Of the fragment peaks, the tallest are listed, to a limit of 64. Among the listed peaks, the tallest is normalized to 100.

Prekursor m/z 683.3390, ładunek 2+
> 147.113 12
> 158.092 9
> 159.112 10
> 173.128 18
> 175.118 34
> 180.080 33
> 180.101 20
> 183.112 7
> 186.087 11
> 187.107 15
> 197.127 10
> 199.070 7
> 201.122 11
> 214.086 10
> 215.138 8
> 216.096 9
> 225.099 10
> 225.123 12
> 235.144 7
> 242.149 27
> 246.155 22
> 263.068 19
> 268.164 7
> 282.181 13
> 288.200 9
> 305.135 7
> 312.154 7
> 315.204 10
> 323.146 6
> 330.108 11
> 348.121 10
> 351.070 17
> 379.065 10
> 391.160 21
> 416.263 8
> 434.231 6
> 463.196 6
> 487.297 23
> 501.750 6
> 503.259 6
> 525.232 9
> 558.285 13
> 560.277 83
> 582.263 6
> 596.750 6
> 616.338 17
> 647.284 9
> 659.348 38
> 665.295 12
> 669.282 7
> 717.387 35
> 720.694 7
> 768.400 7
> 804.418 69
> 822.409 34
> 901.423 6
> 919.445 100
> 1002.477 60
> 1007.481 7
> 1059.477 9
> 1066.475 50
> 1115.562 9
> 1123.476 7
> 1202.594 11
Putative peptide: VSIM[Oxidation]DSTEAQLR 99%
PTMs: oxidation on M4
Elemental formula: C55H96N16O22S
Calculated monoisotopic mass: 1364.6606 Da
Precursor mass error: +2.1 ppm
Matched intensity: 43%
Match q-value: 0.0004
Organism: Homo sapiens
Cleavage: one end was not made by the enzyme
Order not shown by the fragments: V1-S2
Fragment annotation:
- y1 +R, 175.118
- y2 +L, 288.200
- y3 +Q, 416.263
- y4 +A, 487.297
- y5 +E, 616.338
- y6 +T, 717.387
- y7 +S, 804.418
- y8 +D, 919.445
- y9 +M[Oxidation], 1066.475
- b2 +VS, 187.107
- y1-NH3, 158.092
- y9-CH4SO, 1002.477
- y9-NH3++, 525.232
- y10-CH4SO, 1115.562
- y11-CH4SO, 1202.594
- b3-H2O, 282.181
- a2, 159.112

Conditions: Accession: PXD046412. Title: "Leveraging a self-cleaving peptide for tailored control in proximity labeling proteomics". The sample was obtained from Homo sapiens. The proteins were cleaved with trypsin. Tandem mass spectra were obtained on Q Exactive HF. Note that fragments of known charge are reported as if singly charged.